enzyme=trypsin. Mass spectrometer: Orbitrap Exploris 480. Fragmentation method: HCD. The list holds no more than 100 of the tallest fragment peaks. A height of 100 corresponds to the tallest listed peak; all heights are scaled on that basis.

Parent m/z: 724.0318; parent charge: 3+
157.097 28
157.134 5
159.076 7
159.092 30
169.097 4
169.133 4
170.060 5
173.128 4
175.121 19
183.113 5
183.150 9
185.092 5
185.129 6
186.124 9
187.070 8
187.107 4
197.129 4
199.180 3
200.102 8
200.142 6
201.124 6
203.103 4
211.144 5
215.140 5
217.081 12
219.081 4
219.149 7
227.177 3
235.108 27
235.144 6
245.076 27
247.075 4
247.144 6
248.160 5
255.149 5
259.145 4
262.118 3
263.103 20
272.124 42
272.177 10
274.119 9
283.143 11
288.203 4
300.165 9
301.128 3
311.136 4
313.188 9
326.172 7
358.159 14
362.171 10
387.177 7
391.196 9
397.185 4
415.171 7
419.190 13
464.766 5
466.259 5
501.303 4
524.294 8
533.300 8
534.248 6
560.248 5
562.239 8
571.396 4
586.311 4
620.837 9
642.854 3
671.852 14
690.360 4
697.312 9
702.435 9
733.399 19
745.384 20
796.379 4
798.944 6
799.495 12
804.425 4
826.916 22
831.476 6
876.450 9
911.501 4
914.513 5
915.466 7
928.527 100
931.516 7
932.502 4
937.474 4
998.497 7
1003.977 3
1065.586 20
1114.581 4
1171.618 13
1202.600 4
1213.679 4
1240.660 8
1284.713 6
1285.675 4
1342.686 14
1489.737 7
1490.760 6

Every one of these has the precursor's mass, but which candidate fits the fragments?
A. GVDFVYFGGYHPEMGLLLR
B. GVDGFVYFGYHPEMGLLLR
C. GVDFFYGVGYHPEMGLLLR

The answer is A, GVDFVYFGGYHPEMGLLLR. b and y ions with a match: 19 for A, 13 for B and 15 for C.

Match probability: 99%
Ion assignments: [(928.53, "y8"), (272.12, "b3"), (157.10, "b2"), (826.92, "y14 2+"), (745.38, "y13 2+"), (1065.59, "y9"), (175.12, "y1"), (1342.69, "y12"), (671.85, "y12 2+"), (419.19, "b4"), (362.17, "internal-VDF"), (391.20, "a4"), (702.44, "y6"), (876.45, "y15 2+"), (524.29, "y9-H2O 2+"), (533.30, "y9 2+"), (415.17, "internal-GGYH"), (998.50, "b18 2+"), (831.48, "y7"), (464.77, "y8 2+"), (1285.68, "y11"), (571.40, "y5"), (911.50, "y8-NH3"), (288.20, "y2"), (262.12, "internal-FGG")]